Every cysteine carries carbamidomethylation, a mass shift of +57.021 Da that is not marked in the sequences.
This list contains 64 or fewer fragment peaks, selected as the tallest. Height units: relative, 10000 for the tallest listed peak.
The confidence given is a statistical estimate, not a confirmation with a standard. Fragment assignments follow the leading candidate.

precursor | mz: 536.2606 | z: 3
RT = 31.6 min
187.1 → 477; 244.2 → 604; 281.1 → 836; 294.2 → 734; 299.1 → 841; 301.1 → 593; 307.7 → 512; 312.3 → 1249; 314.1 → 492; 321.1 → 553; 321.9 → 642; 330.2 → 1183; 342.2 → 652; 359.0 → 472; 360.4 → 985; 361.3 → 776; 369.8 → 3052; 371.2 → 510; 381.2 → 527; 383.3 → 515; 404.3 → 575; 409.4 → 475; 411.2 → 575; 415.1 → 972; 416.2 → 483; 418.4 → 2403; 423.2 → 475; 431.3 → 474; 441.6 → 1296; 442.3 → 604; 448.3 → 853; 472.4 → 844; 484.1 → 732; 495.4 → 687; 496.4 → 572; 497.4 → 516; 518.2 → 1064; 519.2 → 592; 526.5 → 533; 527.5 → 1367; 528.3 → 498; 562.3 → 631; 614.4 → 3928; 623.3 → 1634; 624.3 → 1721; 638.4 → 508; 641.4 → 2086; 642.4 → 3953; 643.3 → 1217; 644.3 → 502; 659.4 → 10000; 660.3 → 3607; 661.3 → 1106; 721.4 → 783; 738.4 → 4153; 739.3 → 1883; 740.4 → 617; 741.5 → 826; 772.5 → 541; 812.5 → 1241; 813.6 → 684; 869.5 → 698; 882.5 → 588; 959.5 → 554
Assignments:
244.2,y2
301.1,y3
330.2,y6++
369.8,b6++
418.4,b7++
431.3,y4-NH3
448.3,y4
484.1,y9++
562.3,y5
623.3,b5-H2O
624.3,b5-NH3
641.4,b5 or y6-H2O
642.4,y6-NH3
643.3,y6-NH3 iso1
659.4,y6
660.3,y6 iso1
738.4,b6
739.3,b6 iso1
772.5,y7
869.5,y8
ID: QMHEDPPIPNFGPK (confidence 99%)
Modified residues: none; Formula: C72H107N19O21S; Calculated mass: 1605.7610 Da; Cleavages seen: 8 of 13; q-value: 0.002; Measured neutral mass: 1605.760 Da; Order not fixed by the main ion series: Q1-D5, P13-K14

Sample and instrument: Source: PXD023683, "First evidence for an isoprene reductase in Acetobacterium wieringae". Conditions of this sample: organism: enrichment culture (Acetobacterium wieringae and Comamonas sp.); material: cells; medium: H2/bicarbonate minimal medium; treatment: isoprene; time: 10 days. Enzymatic digestion was performed using trypsin. Setup: Orbitrap Fusion Lumos, HCD. Fragment m/z values are accurate only to about 0.5.